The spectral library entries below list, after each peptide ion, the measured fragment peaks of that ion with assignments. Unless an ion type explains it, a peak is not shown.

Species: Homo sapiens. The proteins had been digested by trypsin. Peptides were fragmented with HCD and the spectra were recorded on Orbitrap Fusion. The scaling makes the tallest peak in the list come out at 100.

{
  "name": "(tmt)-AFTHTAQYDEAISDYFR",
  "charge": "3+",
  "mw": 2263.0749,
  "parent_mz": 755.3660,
  "msms": [[120.081, 18, "immonium F"], [136.075, 16, "immonium Y"], [175.119, 31, "y1"], [230.170, 100, "cleaved tag"], [343.695, 15, "b4++"], [385.212, 26, "b5-H2O++"], [394.218, 15, "b5++"], [429.739, 11, "b6++"], [448.273, 11, "b2"], [485.253, 21, "y3"], [549.323, 27, "b3"], [858.456, 28, "b6"], [1000.482, 14, "y8"], [1115.482, 12, "y9"]]
}
How sure: 99%